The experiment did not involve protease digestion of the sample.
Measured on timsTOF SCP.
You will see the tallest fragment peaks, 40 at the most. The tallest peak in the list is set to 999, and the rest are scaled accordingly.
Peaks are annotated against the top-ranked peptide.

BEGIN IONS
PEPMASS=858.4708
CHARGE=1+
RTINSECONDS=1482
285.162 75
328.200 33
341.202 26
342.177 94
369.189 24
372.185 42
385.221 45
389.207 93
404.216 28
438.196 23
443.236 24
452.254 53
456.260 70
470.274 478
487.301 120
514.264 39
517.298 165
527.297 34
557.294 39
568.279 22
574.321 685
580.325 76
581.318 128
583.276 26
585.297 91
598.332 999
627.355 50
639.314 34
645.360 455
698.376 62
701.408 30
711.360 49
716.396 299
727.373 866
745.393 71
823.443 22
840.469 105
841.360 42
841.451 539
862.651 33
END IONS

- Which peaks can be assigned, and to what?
  389.21 = y3, 517.30 = y4, 574.32 = y5, 645.36 = y6, 716.40 = y7, 285.16 = b4, 342.18 = b5, 470.27 = b6, 598.33 = b7, 727.37 = b8, 557.29 = y5-NH3, 627.36 = y6-H2O, 698.38 = y7-H2O, 580.33 = b7-H2O, 840.47 = precursor-H2O, 841.45 = precursor-NH3, 328.20 = int. AAGK, 385.22 = int. AGKQ

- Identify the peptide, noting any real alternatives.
  AAAAGKQEL [secure, 99%]

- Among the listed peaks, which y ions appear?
  y3, y4, y5, y6 and y7.